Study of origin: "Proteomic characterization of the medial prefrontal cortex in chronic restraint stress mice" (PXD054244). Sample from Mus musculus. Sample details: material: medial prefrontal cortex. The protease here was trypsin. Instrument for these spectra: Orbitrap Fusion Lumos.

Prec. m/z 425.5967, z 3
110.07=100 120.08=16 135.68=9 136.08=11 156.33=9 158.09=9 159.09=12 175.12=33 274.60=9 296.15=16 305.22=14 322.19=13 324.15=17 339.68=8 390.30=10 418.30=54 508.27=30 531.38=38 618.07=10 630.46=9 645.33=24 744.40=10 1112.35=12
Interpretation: (+304.21)-LIVHWFR, probability 99%
Modifications: a TMTpro tag on the N-terminus; Elemental formula: C57[13C]7H96N14[15N]2O11; Calculated monoisotopic mass: 1273.7620 Da; Share of listed intensity explained: 86%; Bond coverage: 6 of 6; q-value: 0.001; Protein's organism: Mus musculus; Precursor neutral mass: 1273.768 Da; Residues whose order the peaks leave open: none
Identified fragments:
110.07=100(imm(H)) 120.08=16(imm(F)) 135.68=9(unassigned) 136.08=11(unassigned) 156.33=9(unassigned) 158.09=9(y1-NH3) 159.09=12(imm(W)) 175.12=33(y1) 274.60=9(unassigned) 296.15=16(int(HW-CO)) 305.22=14(tag ion) 322.19=13(y2) 324.15=17(int(HW)) 339.68=8(unassigned) 390.30=10(a1) 418.30=54(b1) 508.27=30(y3) 531.38=38(b2) 618.07=10(unassigned) 630.46=9(b3) 645.33=24(y4) 744.40=10(y5) 1112.35=12(unassigned)